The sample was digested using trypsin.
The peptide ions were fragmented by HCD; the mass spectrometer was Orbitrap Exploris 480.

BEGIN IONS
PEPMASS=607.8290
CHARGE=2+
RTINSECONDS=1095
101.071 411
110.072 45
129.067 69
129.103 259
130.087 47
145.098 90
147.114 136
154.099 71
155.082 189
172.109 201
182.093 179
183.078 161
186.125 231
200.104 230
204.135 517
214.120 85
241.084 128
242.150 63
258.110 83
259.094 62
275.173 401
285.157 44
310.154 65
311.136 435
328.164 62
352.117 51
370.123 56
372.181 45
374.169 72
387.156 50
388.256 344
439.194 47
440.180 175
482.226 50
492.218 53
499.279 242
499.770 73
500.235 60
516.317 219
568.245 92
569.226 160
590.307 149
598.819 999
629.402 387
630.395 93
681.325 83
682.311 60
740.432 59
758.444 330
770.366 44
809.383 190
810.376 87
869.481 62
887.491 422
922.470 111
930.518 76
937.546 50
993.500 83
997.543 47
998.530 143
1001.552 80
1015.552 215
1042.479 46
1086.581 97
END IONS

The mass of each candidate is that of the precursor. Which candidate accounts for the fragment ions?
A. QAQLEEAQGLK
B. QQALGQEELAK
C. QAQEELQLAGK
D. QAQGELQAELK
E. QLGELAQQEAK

Candidate C: QAQEELQLAGK. The counts of b and y ions that match are 8 for A, 4 for B, 12 for C, 6 for D and 3 for E.

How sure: 90%
Fragment annotation:
* 101.071 = a(1)
* 129.067 = internal AG
* 129.103 = y(1)-H2O
* 130.087 = y(1)-NH3
* 147.114 = y(1)
* 172.109 = a(2)
* 182.093 = b(2)-H2O
* 183.078 = b(2)-NH3
* 186.125 = y(2)-H2O
* 200.104 = b(2)
* 204.135 = y(2)
* 241.084 = internal EE-H2O
* 242.150 = internal LQ
* 258.110 = internal QE
* 259.094 = internal EE
* 275.173 = y(3)
* 310.154 = b(3)-H2O
* 311.136 = b(3)-NH3
* 328.164 = b(3)
* 372.181 = internal EEL
* 387.156 = internal QEE
* 388.256 = y(4)
* 439.194 = b(4)-H2O
* 440.180 = b(4)-NH3
* 499.770 = y(9)-NH3++
* 500.235 = internal QEEL
* 516.317 = y(5)
* 568.245 = b(5)-H2O
* 569.226 = b(5)-NH3
* 598.819 = prec-H2O++
* 629.402 = y(6)
* 681.325 = b(6)-H2O
* 682.311 = b(6)-NH3
* 740.432 = y(7)-H2O
* 758.444 = y(7)
* 809.383 = b(7)-H2O
* 810.376 = b(7)-NH3
* 869.481 = y(8)-H2O
* 887.491 = y(8)
* 922.470 = b(8)-H2O
* 993.500 = b(9)-H2O
* 997.543 = y(9)-H2O
* 998.530 = y(9)-NH3
* 1015.552 = y(9)
* 1086.581 = y(10)